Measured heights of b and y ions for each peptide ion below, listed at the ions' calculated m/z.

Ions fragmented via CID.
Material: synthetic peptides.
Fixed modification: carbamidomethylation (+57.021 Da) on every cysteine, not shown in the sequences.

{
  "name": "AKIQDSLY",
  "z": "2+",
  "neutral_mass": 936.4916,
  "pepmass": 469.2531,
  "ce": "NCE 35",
  "productMz": [756.4250, 182.0812, 441.2820, 738.3668, 497.2242, 378.7162, 643.3409, 295.1652, 200.1394, 556.3090, 382.1973, 625.2828, 313.2234],
  "height": [100, 52, 30, 22, 20, 11, 11, 10, 8, 8, 5, 5, 3],
  "assignment": ["b7", "y1", "b4", "y6", "y4", "b7^2+", "b6", "y2", "b2", "b5", "y3", "y5", "b3"]
}

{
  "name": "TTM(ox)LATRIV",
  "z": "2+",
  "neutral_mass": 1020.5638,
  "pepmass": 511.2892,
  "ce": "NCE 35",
  "productMz": [452.7497, 396.2076, 410.2415, 488.3191, 791.4080, 559.3562, 387.2714, 672.4403, 819.4757, 904.4921, 463.2221, 534.2592, 231.1703, 203.1026, 350.1380, 635.3069, 460.7653, 244.6632],
  "height": [100, 62, 35, 31, 27, 25, 18, 18, 15, 12, 11, 9, 7, 4, 4, 4, 3, 2],
  "assignment": ["b8^2+", "b7^2+", "y7^2+", "y4", "b7", "y5", "y3", "y6", "y7", "b8", "b4", "b5", "y2", "b2", "b3", "b6", "y8^2+", "y4^2+"]
}

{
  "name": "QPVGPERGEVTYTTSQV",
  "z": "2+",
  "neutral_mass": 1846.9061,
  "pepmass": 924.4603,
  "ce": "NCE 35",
  "productMz": [865.9208, 799.3832, 535.2722, 698.3356, 762.3704, 898.4517, 1049.5375, 1313.6484, 801.8915, 1150.5851, 1414.6962, 1523.7336, 333.1768, 434.2245, 811.9047, 950.4690, 1515.7438, 733.8597, 764.4050, 860.4310, 1240.6168, 1602.7759, 1622.8020, 685.3333, 1084.5157, 1466.7122],
  "height": [100, 87, 67, 60, 60, 60, 53, 53, 27, 27, 27, 27, 20, 20, 20, 20, 20, 13, 13, 13, 13, 13, 13, 7, 7, 7],
  "assignment": ["b16^2+", "y7", "y5", "y6", "y14^2+", "y8", "b10", "b12", "b15^2+", "b11", "b13", "y14", "y3", "y4", "y15^2+", "b9", "b14", "y13^2+", "b7", "y16^2+", "y11", "b15", "y15", "y12^2+", "y10", "y13"]
}